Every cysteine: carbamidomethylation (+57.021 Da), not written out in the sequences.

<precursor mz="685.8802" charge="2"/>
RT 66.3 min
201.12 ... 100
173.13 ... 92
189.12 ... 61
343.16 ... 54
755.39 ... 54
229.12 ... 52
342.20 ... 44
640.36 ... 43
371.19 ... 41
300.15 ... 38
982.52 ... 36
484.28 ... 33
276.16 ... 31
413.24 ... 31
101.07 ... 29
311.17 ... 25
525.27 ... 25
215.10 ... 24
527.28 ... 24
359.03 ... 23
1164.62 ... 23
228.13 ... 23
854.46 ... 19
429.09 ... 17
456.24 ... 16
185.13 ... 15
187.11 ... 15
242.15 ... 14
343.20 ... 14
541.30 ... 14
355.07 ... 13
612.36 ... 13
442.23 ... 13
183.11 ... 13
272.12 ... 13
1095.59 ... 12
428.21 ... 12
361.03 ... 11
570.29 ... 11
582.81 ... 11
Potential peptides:
  LDLAAGVDVQISLG - confident, 99%
Modifications: none
Monoisotopic mass: 1369.7453 Da
Error: +0.4 ppm
Share of listed intensity explained: 72%
Cleavages seen: 11 of 13
Observed mass: 1369.746 Da
What each peak is: 201.12 -> a_2; 189.12 -> y_2; 343.16 -> DVQ internal; 755.39 -> b_8; 229.12 -> b_2; 342.20 -> b_3; 640.36 -> b_7; 371.19 -> DLAA internal; 300.15 -> DLA internal; 982.52 -> b_10; 484.28 -> b_5; 276.16 -> y_3; 413.24 -> b_4; 101.07 -> imm(Q); 215.10 -> VD internal; 1164.62 -> b_12-18; 228.13 -> VQ internal; 854.46 -> b_9; 185.13 -> LA internal; 187.11 -> VD-28 internal; 242.15 -> QI internal; 541.30 -> b_6; 442.23 -> VDVQ internal; 272.12 -> GVD internal; 1095.59 -> b_11

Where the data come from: Conditions of this sample: method: data-dependent acquisition. The protease here was trypsin. The technique used to fragment the peptides was HCD.